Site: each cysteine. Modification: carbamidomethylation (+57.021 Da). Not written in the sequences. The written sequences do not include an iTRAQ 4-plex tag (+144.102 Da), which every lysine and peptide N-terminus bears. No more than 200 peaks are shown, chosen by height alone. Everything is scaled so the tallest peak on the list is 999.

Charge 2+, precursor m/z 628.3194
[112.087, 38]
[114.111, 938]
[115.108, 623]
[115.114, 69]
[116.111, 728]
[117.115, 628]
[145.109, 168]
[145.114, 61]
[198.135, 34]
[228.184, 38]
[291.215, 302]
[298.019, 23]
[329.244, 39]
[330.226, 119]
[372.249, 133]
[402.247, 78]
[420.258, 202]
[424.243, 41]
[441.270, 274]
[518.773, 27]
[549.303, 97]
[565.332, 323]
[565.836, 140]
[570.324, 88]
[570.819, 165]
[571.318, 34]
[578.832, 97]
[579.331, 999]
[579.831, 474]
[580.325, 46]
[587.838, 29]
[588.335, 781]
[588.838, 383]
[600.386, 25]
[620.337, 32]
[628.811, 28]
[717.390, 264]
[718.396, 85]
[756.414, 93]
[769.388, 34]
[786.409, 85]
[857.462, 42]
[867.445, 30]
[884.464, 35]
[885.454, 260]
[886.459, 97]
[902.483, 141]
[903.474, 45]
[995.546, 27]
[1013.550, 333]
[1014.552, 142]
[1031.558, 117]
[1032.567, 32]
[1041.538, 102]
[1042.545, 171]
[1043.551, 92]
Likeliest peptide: ARS(+79.97)PAEEK (confidence 99%)
Modified residues: phosphorylation on S3
Chemical formula: C44[13C]6H87N14[15N]2O19P
Precursor mass error: +2.3 ppm
Share of listed intensity explained: 59%
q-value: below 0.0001
Precursor neutral mass: 1254.624 Da
Order not shown by the fragments: A1-R2
Annotated peaks:
112.087,R-NH3 immonium
114.111,reporter
115.108,reporter
115.114,reporter
116.111,reporter
117.115,reporter
145.109,cleaved tag
291.215,y1+
372.249,b2+
402.247,y2-H2O+
420.258,y2+
441.270,b3-H3PO4+
549.303,y3+
579.331,parent-H3PO4++
579.831,parent-H3PO4++ iso1
620.337,y4+
717.390,y5+
718.396,y5+ iso1
786.409,y6-H3PO4+
867.445,b7-H3PO4+

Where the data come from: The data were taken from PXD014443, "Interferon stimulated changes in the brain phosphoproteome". The analysed material came from Mus musculus. Experimental condition: material: primary astrocytes; extract: singly phosphorylated peptides; fraction: 2. Enzymatic digestion was performed using trypsin. Source instrument: Q Exactive.